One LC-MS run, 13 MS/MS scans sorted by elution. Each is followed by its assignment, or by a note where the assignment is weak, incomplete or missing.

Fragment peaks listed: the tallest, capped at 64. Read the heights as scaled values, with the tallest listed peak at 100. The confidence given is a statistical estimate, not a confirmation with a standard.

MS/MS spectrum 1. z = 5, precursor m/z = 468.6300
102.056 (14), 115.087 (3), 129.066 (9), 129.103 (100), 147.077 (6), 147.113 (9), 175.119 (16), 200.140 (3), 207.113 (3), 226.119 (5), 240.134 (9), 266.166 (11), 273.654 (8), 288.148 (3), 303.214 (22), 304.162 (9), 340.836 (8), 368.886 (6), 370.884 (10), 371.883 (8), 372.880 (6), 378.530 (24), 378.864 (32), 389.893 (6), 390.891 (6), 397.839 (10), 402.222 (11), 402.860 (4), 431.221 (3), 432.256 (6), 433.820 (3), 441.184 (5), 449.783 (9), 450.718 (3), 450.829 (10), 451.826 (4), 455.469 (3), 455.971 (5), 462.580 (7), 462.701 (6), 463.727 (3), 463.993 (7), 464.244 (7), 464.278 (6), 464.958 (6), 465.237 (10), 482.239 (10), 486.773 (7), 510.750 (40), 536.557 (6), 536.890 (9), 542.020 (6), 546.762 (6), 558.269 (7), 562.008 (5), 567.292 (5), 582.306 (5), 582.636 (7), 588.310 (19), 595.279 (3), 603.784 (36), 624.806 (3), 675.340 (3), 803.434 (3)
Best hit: SSKDKEKNSSDLGC[Carbamidomethyl]KEGADKR
Estimated confidence: 0.90
Protein match: MRG/MORF4L-binding protein (MRGBP, Q9NV56)
Organism: Homo sapiens
Measured neutral mass: 2338.114 Da
Interpreted peaks: 175.119: y1 | 303.214: y2 | 273.654: y5^2+ | 482.239: y8^2+ | 510.750: y9^2+ | 340.836: y9^3+ | 567.292: y10^2+ | 378.530: y10^3+ | 624.806: y11^2+ | 433.820: y19^5+ | 675.340: b6 | 803.434: b7 | 402.222: b7^2+ | 603.784: b11^2+ | 402.860: b11^3+ | 147.077: a2 | 102.056: imm E | 378.864: y10^3+ iso1

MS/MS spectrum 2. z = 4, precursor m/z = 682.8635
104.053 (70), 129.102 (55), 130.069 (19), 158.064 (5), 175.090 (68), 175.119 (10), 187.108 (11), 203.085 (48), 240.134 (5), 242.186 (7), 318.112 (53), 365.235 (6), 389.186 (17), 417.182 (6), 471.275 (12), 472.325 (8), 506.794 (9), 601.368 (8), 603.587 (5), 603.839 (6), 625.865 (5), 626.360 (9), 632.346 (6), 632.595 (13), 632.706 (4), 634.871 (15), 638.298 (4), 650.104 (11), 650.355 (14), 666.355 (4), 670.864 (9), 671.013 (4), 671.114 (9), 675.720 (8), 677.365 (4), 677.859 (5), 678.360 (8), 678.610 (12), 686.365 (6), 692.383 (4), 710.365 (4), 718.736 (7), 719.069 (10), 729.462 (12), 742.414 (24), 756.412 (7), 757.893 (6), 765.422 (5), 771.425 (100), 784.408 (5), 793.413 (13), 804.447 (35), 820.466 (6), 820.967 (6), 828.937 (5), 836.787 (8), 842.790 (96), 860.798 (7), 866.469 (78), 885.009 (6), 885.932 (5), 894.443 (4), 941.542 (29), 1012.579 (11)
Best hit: MADVSAEEKKKQDQKAPDKEAILR
Estimated confidence: 0.99
Protein match: Ubiquitin-associated domain-containing protein 1 (UBAC1, Q9BSL1)
Organism: Homo sapiens
Measured neutral mass: 2727.425 Da
Interpreted peaks: 175.119: y1 | 472.325: y4 | 601.368: y5 | 729.462: y6 | 365.235: y6^2+ | 941.542: y8 | 471.275: y8^2+ | 1012.579: y9 | 506.794: y9^2+ | 634.871: y11^2+ | 692.383: y12^2+ | 756.412: y13^2+ | 820.466: y14^2+ | 632.706: y16^3+ | 675.720: y17^3+ | 718.736: y18^3+ | 742.414: y19^3+ | 771.425: y20^3+ | 804.447: y21^3+ | 603.587: y21^4+ | 842.790: y22^3+ | 632.346: y22^4+ | 866.469: y23^3+ | 650.104: y23^4+ | 203.085: b2 | 318.112: b3 | 417.182: b4 | 625.865: y11-H2O^2+ | 626.360: y11-NH3^2+ | 885.932: b16-NH3^2+ | 175.090: a2 | 389.186: a4 | 678.360: p-H2O^4+ | 678.610: p-NH3^4+ | 187.108: internal-VS | 104.053: imm M | 603.839: y21^4+ iso1 | 632.595: y22^4+ iso1 | 650.355: y23^4+ iso1 | 719.069: y18^3+ iso1 | 820.967: y14^2+ iso1

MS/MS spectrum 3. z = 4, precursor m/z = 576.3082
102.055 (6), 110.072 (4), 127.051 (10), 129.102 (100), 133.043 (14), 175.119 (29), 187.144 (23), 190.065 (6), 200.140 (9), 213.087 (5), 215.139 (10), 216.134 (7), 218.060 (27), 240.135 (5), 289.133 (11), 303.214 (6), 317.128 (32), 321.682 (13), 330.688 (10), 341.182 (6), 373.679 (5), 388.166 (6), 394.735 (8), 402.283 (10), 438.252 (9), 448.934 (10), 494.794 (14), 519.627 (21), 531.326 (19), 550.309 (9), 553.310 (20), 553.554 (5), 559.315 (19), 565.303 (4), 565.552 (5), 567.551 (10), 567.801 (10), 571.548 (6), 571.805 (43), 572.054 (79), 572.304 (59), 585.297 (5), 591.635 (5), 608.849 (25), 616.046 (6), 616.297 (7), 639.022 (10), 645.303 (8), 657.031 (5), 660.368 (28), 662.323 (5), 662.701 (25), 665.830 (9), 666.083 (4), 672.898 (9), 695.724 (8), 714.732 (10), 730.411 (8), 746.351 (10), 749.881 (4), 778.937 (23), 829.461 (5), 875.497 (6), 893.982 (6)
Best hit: C[Carbamidomethyl]GVAKETPDKVELSKEEVKR
Estimated confidence: 0.99
Protein match: Periodic tryptophan protein 1 homolog (PWP1, Q13610)
Organism: Homo sapiens
Measured neutral mass: 2301.204 Da
Interpreted peaks: 175.119: y1 | 303.214: y2 | 402.283: y3 | 531.326: y4 | 660.368: y5 | 330.688: y5^2+ | 394.735: y6^2+ | 875.497: y7 | 438.252: y7^2+ | 494.794: y8^2+ | 559.315: y9^2+ | 608.849: y10^2+ | 672.898: y11^2+ | 448.934: y11^3+ | 730.411: y12^2+ | 778.937: y13^2+ | 519.627: y13^3+ | 829.461: y14^2+ | 553.310: y14^3+ | 893.982: y15^2+ | 639.022: y16^3+ | 662.701: y17^3+ | 695.724: y18^3+ | 714.732: y19^3+ | 218.060: b2 | 317.128: b3 | 388.166: b4 | 645.303: b6 | 746.351: b7 | 373.679: b7^2+ | 321.682: y5-H2O^2+ | 550.309: y9-H2O^2+ | 133.043: a1 | 190.065: a2 | 289.133: a3 | 571.805: p-H2O^4+ | 572.054: p-NH3^4+ | 200.140: internal-AK | 213.087: internal-PD | 216.134: internal-SK | 341.182: internal-PDK | 102.055: imm E | 572.304: p-NH3^4+ iso1

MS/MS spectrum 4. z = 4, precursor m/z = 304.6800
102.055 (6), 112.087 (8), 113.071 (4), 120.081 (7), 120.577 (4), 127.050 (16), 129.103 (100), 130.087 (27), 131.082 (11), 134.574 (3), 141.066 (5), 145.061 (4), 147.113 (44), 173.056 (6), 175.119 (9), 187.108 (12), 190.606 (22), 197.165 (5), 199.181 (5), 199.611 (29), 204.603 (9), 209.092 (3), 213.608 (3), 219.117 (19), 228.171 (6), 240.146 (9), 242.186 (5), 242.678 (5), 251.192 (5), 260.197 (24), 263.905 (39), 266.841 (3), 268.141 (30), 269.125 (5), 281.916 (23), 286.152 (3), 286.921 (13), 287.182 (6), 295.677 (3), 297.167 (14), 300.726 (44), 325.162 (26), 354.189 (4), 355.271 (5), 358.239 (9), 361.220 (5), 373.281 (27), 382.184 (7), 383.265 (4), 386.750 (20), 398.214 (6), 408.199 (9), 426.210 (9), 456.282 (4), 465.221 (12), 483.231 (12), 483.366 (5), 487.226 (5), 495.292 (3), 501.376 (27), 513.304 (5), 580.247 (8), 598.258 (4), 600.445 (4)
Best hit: ERGTGDVKLLK
Estimated confidence: 0.90
Protein match: Ran-specific GTPase-activating protein (RANBP1, P43487)
Organism: Homo sapiens
Measured neutral mass: 1214.691 Da
Interpreted peaks: 147.113: y1 | 260.197: y2 | 373.281: y3 | 501.376: y4 | 251.192: y4^2+ | 600.445: y5 | 300.726: y5^2+ | 358.239: y6^2+ | 386.750: y7^2+ | 286.152: b2 | 129.103: y1-H2O | 130.087: y1-NH3 | 242.186: y2-H2O | 355.271: y3-H2O | 483.366: y4-H2O | 242.678: y4-NH3^2+ | 268.141: b2-H2O | 269.125: b2-NH3 | 134.574: b2-H2O^2+ | 325.162: b3-H2O | 426.210: b4-H2O | 213.608: b4-H2O^2+ | 483.231: b5-H2O | 598.258: b6-H2O | 102.055: a1 | 145.061: internal-GD-CO | 173.056: internal-GD | 228.171: internal-VK | 456.282: internal-DVKL | 112.087: imm R-NH3

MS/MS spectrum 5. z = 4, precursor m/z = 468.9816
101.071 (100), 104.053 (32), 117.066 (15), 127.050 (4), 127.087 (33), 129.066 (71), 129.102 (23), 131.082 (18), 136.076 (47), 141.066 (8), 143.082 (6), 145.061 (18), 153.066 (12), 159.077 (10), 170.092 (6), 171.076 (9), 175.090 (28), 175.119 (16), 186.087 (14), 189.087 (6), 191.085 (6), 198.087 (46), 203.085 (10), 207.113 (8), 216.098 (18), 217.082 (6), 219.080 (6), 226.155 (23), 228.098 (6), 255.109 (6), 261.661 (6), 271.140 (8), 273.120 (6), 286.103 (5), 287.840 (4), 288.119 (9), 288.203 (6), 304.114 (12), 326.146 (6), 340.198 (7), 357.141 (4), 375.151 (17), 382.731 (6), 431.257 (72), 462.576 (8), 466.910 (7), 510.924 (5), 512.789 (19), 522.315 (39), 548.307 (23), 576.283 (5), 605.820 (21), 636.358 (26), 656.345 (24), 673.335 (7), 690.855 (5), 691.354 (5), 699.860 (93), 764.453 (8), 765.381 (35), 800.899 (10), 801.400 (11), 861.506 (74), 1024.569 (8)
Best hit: GAGSAMSTDAYPKNPHLR
Estimated confidence: 0.99
Protein match: Synaptosomal-associated protein 29 (SNAP29, O95721)
Organism: Homo sapiens
Measured neutral mass: 1871.897 Da
Interpreted peaks: 175.119: y1 | 288.203: y2 | 522.315: y4 | 261.661: y4^2+ | 636.358: y5 | 764.453: y6 | 382.731: y6^2+ | 861.506: y7 | 431.257: y7^2+ | 287.840: y7^3+ | 1024.569: y8 | 512.789: y8^2+ | 548.307: y9^2+ | 605.820: y10^2+ | 656.345: y11^2+ | 699.860: y12^2+ | 466.910: y12^3+ | 765.381: y13^2+ | 800.899: y14^2+ | 129.066: b2 | 186.087: b3 | 273.120: b4 | 690.855: y12-H2O^2+ | 691.354: y12-NH3^2+ | 255.109: b4-H2O | 326.146: b5-H2O | 101.071: a2 | 117.066: internal-GS-CO | 127.050: internal-GS-H2O | 131.082: internal-SA-CO | 141.066: internal-SA-H2O | 145.061: internal-GS | 159.077: internal-SA | 171.076: internal-ST-H2O | 175.090: internal-AM-CO | 189.087: internal-ST | 191.085: internal-MS-CO | 198.087: internal-AGS-H2O | 203.085: internal-AM | 216.098: internal-AGS | 217.082: internal-TD | 219.080: internal-MS | 226.155: internal-PK | 286.103: internal-STD-H2O | 288.119: internal-TDA | 304.114: internal-STD | 340.198: internal-PKN | 375.151: internal-STDA | 104.053: imm M | 136.076: imm Y | 801.400: y14^2+ iso1

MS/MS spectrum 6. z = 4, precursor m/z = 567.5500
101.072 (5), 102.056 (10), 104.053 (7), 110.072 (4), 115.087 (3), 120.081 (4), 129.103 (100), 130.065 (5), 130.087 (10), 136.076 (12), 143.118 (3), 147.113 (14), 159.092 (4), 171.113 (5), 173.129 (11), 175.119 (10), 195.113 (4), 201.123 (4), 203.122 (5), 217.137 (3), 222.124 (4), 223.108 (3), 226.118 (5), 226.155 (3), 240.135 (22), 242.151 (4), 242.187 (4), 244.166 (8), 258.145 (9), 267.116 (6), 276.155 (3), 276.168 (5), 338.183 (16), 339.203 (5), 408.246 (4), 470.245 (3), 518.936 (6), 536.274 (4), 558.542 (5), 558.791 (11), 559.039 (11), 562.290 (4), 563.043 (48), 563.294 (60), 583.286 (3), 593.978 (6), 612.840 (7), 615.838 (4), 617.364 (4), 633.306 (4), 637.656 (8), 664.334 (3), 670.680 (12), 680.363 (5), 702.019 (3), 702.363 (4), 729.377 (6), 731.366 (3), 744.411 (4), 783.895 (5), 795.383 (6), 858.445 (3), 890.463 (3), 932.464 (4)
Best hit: EKVMYEKEAKQQEEKIEK
Estimated confidence: 0.90
Protein match: Tubulin-specific chaperone A (TBCA, O75347)
Organism: Homo sapiens
Measured neutral mass: 2266.171 Da
Interpreted peaks: 147.113: y1 | 276.155: y2 | 615.838: y10^2+ | 680.363: y11^2+ | 744.411: y12^2+ | 890.463: y14^2+ | 593.978: y14^3+ | 637.656: y15^3+ | 670.680: y16^3+ | 258.145: b2 | 129.103: y1-H2O | 130.087: y1-NH3 | 240.135: b2-H2O | 339.203: b3-H2O | 470.245: b4-H2O | 633.306: b5-H2O | 102.056: a1 | 563.043: p-H2O^4+ | 563.294: p-NH3^4+ | 242.187: internal-KI | 101.072: imm Q | 104.053: imm M | 136.076: imm Y

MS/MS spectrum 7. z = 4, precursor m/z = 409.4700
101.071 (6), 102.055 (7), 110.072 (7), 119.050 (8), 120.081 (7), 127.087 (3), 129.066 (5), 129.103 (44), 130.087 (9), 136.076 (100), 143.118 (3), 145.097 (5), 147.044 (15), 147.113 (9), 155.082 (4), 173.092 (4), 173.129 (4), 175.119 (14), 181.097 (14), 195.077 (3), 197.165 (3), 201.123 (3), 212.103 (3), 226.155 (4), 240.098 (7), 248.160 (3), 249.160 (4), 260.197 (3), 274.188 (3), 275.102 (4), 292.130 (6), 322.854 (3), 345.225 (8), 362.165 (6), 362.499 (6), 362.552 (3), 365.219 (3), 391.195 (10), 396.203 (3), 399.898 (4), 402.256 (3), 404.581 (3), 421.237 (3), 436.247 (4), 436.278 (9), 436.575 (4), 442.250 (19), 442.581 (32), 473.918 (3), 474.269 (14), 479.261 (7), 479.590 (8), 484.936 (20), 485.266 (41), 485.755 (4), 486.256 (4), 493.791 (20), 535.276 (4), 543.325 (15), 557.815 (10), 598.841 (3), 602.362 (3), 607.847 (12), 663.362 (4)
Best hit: YQQEVDRIKEAVR via the M+1 peak
Estimated confidence: 0.55
Close rivals: YQQ[Deamidated]EVDRIKEAVR (confidence 0.35)
Measured neutral mass: 1633.851 Da (M+1 peak)
Interpreted peaks for the leading candidate: 175.119: y1 | 274.188: y2 | 345.225: y3 | 474.269: y4 | 602.362: y5 | 436.278: y7^2+ | 493.791: y8^2+ | 543.325: y9^2+ | 362.552: y9^3+ | 607.847: y10^2+ | 292.130: b2 | 598.841: y10-H2O^2+ | 663.362: y11-NH3^2+ | 275.102: b2-NH3 | 101.071: imm Q | 102.055: imm E | 136.076: imm Y

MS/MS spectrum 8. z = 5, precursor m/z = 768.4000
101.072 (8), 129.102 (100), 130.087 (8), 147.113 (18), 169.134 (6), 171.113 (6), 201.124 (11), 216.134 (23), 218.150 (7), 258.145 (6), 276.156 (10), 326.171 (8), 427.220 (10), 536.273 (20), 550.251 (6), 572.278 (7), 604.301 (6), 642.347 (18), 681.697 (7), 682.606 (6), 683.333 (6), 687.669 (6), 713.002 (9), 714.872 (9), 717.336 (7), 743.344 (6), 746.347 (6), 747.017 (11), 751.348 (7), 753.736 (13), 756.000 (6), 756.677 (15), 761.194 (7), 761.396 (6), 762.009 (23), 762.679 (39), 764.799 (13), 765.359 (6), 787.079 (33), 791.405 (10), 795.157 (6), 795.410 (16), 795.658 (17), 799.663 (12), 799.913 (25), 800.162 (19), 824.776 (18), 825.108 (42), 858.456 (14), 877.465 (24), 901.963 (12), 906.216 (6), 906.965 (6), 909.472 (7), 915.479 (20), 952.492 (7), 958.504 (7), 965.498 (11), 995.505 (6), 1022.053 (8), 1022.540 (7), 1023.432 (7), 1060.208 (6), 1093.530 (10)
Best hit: SKPVETPPEQNGTLTSQPNNRLKEAISTSKEQEAK via the M+1 peak
Estimated confidence: 0.85
Protein match: Synaptosomal-associated protein 29 (SNAP29, O95721)
Organism: Homo sapiens
Measured neutral mass: 3836.964 Da (M+1 peak)
Interpreted peaks: 147.113: y1 | 218.150: y2 | 1022.053: y18^2+ | 681.697: y18^3+ | 787.079: y21^3+ | 824.776: y22^3+ | 858.456: y23^3+ | 877.465: y24^3+ | 915.479: y25^3+ | 216.134: b2 | 642.347: b6 | 965.498: b9 | 683.333: b13^2+ | 129.102: y1-H2O | 130.087: y1-NH3 | 201.124: y2-NH3 | 764.799: p-NH3^5+ | 326.171: internal-PVE | 427.220: internal-PVET | 101.072: imm Q | 825.108: y22^3+ iso1

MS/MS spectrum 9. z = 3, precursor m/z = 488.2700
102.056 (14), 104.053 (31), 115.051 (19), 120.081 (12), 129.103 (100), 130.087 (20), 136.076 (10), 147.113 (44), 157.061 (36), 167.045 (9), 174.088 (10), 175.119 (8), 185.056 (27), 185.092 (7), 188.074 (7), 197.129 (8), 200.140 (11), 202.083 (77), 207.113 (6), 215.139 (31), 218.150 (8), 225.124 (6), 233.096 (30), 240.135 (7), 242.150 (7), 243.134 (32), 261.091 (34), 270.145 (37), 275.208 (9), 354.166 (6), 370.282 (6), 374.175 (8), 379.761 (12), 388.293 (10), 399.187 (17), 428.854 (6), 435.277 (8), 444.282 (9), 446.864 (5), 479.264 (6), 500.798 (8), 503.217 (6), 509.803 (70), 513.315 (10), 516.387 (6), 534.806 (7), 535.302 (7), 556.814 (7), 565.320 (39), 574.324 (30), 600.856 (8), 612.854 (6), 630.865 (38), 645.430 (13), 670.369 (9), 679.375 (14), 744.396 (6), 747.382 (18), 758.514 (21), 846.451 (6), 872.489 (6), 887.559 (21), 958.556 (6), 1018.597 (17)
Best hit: SNLEMEIEKLKK via the M+1 peak
Estimated confidence: 0.90
Protein match: CD2-associated protein (CD2AP, Q9Y5K6)
Organism: Homo sapiens
Measured neutral mass: 1461.788 Da (M+1 peak)
Interpreted peaks: 147.113: y1 | 275.208: y2 | 388.293: y3 | 516.387: y4 | 645.430: y5 | 758.514: y6 | 379.761: y6^2+ | 887.559: y7 | 444.282: y7^2+ | 1018.597: y8 | 509.803: y8^2+ | 574.324: y9^2+ | 630.865: y10^2+ | 202.083: b2 | 129.103: y1-H2O | 130.087: y1-NH3 | 370.282: y3-H2O | 435.277: y7-H2O^2+ | 500.798: y8-H2O^2+ | 565.320: y9-H2O^2+ | 679.375: y11-NH3^2+ | 185.056: b2-NH3 | 174.088: a2 | 215.139: internal-LE-CO | 225.124: internal-LE-H2O | 233.096: internal-EM-CO | 243.134: internal-LE | 261.091: internal-EM | 374.175: internal-LEM | 503.217: internal-LEME | 102.056: imm E | 104.053: imm M

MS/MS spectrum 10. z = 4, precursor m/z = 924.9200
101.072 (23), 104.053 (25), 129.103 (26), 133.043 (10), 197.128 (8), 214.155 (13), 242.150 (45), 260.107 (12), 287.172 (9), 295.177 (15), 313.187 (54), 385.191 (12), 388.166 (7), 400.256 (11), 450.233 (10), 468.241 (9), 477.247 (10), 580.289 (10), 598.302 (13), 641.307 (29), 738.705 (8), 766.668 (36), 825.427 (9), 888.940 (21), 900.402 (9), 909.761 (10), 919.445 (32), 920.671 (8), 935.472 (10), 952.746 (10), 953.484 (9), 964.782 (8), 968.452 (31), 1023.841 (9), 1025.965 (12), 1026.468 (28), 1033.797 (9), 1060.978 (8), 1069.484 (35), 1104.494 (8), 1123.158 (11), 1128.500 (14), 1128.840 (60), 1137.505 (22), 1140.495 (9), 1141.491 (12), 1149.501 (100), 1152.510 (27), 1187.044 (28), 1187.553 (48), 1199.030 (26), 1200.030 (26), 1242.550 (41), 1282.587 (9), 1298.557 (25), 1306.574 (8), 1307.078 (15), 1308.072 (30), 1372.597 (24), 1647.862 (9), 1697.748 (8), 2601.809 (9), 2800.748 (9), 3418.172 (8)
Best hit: QLAPGMVQQMQ[Deamidated]SVC[Carbamidomethyl]SDC[Carbamidomethyl]NGEGEVINEKDRC[Carbamidomethyl]KK
Estimated confidence: 0.85
Protein match: DnaJ homolog subfamily A member 2 (DNAJA2, O60884)
Organism: Homo sapiens
Measured neutral mass: 3695.651 Da
Interpreted peaks: 968.452: y16^2+ | 1025.965: y17^2+ | 1069.484: y18^2+ | 1149.501: y19^2+ | 766.668: y19^3+ | 1199.030: y20^2+ | 1242.550: y21^2+ | 1307.078: y22^2+ | 1372.597: y23^2+ | 1033.797: y26^3+ | 1128.840: y29^3+ | 1152.510: y30^3+ | 242.150: b2 | 313.187: b3 | 598.302: b6 | 825.427: b8 | 953.484: b9 | 1141.491: b30^3+ | 129.103: y1-H2O | 1060.978: y18-NH3^2+ | 1140.495: y19-H2O^2+ | 1298.557: y22-NH3^2+ | 295.177: b3-H2O | 450.233: b5-NH3 | 580.289: b6-H2O | 935.472: b9-H2O | 1282.587: b12-H2O | 101.072: a1 | 214.155: a2 | 920.671: p-NH3^4+ | 260.107: internal-QM | 385.191: internal-PGMV | 388.166: internal-QQM | 641.307: internal-PGMVQQ | 104.053: imm M | 133.043: imm C(cam) | 1026.468: y17^2+ iso1

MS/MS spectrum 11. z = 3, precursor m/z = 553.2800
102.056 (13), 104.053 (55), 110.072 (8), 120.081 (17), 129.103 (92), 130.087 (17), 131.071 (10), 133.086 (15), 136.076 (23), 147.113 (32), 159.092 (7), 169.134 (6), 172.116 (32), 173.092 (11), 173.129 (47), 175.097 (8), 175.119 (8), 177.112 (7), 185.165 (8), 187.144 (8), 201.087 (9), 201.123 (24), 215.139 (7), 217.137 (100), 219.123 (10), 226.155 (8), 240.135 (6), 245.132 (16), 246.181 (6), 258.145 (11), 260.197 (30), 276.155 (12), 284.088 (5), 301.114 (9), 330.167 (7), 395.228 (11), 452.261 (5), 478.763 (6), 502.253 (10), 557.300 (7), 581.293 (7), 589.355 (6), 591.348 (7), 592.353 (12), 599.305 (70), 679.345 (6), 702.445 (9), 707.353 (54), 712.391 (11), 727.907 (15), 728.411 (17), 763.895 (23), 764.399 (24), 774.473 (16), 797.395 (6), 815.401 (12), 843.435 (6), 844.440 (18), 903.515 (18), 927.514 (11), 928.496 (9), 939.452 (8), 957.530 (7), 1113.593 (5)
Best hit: MLGNEWSKLPPEEK
Estimated confidence: 0.99
Protein match: High mobility group protein 20A (HMG20A, Q9NP66)
Organism: Homo sapiens
Measured neutral mass: 1656.818 Da
Interpreted peaks: 147.113: y1 | 276.155: y2 | 502.253: y4 | 599.305: y5 | 712.391: y6 | 927.514: y8 | 1113.593: y9 | 557.300: y9^2+ | 707.353: y12^2+ | 763.895: y13^2+ | 245.132: b2 | 129.103: y1-H2O | 130.087: y1-NH3 | 258.145: y2-H2O | 581.293: y5-H2O | 217.137: a2 | 301.114: internal-GNE | 102.056: imm E | 104.053: imm M | 159.092: imm W | 764.399: y13^2+ iso1

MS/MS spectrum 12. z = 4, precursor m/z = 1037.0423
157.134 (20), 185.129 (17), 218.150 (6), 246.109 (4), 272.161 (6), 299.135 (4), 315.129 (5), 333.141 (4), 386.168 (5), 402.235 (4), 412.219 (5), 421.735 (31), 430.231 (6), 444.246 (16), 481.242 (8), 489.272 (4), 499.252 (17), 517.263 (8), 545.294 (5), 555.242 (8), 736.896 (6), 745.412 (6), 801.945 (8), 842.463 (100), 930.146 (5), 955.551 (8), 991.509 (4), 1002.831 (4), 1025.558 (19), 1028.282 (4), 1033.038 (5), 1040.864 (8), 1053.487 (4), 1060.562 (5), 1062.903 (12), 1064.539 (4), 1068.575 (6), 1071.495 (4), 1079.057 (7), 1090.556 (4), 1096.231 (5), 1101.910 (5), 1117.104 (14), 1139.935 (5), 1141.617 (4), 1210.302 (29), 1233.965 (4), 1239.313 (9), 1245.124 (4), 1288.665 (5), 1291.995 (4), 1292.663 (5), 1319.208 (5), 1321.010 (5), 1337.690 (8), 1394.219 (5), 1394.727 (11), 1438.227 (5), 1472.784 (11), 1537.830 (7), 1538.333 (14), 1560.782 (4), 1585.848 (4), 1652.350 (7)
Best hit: ALSGTSPDDVQPGPSVGPPSKDKDKVLPSFWIPSLTPEAK
Estimated confidence: 0.90
Protein match: Nitric oxide synthase-interacting protein (NOSIP, Q9Y314)
Organism: Homo sapiens
Measured neutral mass: 4144.140 Da
Interpreted peaks: 218.150: y2 | 444.246: y4 | 545.294: y5 | 745.412: y7 | 842.463: y8 | 421.735: y8^2+ | 955.551: y9 | 1141.617: y10 | 1472.784: y13 | 736.896: y13^2+ | 1585.848: y14 | 1319.208: y24^2+ | 1537.830: y29^2+ | 1025.558: y29^3+ | 1210.302: y34^3+ | 1239.313: y35^3+ | 1291.995: y37^3+ | 1321.010: y38^3+ | 185.129: b2 | 272.161: b3 | 430.231: b5 | 517.263: b6 | 1071.495: b11 | 1652.350: b32^2+ | 1101.910: b32^3+ | 412.219: b5-H2O | 499.252: b6-H2O | 1053.487: b11-H2O | 157.134: a2 | 402.235: a5 | 246.109: internal-SGT | 333.141: internal-SGTS | 555.242: internal-PDDVQ | 1538.333: y29^2+ iso1

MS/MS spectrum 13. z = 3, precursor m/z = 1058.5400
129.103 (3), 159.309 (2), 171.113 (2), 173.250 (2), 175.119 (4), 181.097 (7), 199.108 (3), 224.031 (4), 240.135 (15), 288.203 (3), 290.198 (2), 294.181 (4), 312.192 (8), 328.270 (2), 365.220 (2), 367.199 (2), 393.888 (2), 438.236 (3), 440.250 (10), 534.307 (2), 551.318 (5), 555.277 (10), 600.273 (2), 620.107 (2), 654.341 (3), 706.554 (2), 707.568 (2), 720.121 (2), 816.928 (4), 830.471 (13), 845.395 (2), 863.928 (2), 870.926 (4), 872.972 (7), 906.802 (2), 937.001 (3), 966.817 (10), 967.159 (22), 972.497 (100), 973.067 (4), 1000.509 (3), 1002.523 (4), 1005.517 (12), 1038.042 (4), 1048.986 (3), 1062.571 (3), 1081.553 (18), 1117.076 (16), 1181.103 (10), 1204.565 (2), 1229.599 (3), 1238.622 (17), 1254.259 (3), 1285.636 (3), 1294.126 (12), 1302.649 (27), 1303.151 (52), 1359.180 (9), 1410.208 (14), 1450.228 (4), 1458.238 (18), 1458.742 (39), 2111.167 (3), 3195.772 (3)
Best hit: ASVPTIQDQASAMQLSQC[Carbamidomethyl]AKNLGTALAELR via the M+1 peak
Estimated confidence: 0.80
Close rivals: ASVPTIQ[Deamidated]DQASAMQLSQC[Carbamidomethyl]AKNLGTALAELR (confidence 0.10)
Protein match: Talin-1 (TLN1, Q9Y490)
Organism: Homo sapiens
Measured neutral mass: 3172.598 Da (M+1 peak)
Interpreted peaks for the leading candidate: 175.119: y1 | 288.203: y2 | 830.471: y8 | 872.972: y16^2+ | 937.001: y17^2+ | 1002.523: y18^2+ | 1038.042: y19^2+ | 1081.553: y20^2+ | 1117.076: y21^2+ | 1181.103: y22^2+ | 1238.622: y23^2+ | 1302.649: y24^2+ | 1359.180: y25^2+ | 1458.238: y27^2+ | 972.497: y27^3+ | 1005.517: y28^3+ | 1229.599: y23-H2O^2+ | 1294.126: y24-NH3^2+ | 240.135: b3-H2O | 438.236: b5-H2O | 551.318: b6-H2O | 294.181: internal-PTI-H2O | 312.192: internal-PTI | 440.250: internal-PTIQ | 555.277: internal-PTIQD | 1303.151: y24^2+ iso1 | 1458.742: y27^2+ iso1

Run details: The sample analysed here came from Homo sapiens. Experimental condition: strain: K562; material: cytoplasmic fraction; extract: total protein; method: nanoLC-MS/MS Q Exactive Plus, data-dependent. Cleavage enzyme: trypsin. The spectra were recorded with HCD fragmentation.